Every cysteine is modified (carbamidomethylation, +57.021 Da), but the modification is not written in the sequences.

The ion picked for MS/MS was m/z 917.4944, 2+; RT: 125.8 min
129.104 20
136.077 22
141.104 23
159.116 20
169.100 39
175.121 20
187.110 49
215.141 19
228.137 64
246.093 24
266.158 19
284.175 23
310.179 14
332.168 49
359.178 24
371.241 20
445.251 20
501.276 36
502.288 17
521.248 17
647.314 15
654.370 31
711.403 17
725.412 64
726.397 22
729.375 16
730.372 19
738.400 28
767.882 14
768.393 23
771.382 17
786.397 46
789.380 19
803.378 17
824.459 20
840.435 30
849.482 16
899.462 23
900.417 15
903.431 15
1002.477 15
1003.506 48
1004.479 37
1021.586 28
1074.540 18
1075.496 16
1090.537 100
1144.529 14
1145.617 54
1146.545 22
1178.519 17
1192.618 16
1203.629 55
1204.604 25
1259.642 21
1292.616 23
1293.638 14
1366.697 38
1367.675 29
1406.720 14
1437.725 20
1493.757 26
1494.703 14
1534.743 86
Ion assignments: 175.12 -> y1, 371.24 -> y3, 654.37 -> y5, 725.41 -> y6, 840.44 -> y7, 1003.51 -> y8, 1090.54 -> y9, 1203.63 -> y10, 1366.70 -> y11, 1437.73 -> y12, 1534.74 -> y13, 767.88 -> y13++, 187.11 -> b2, 169.10 -> b2-H2O, 1259.64 -> b12-H2O, 159.12 -> a2, 136.08 -> imm(Y)
ID: SVLPAYLSYDAPWPVR - 0.99
Precursor error: +15.3 ppm; Explained intensity: 39%; Cleavages seen: 12 of 15; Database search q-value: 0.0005; Protein match: Cleavage and polyadenylation specificity factor subunit 1 (CPSF1, Q10570); Location: 999-1014; Precursor neutral mass: 1832.974 Da; Termini: one end was not made by the enzyme; Stretches of unproven order: S1-V2, P12-W13, P14-V15

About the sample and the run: Taxon: Homo sapiens. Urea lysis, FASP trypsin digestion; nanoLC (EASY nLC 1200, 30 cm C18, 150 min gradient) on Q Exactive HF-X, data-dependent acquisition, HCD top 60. Sample details: strain: HK-2; material: cells. Protein digestion was performed with trypsin. Precursor fragmentation: HCD.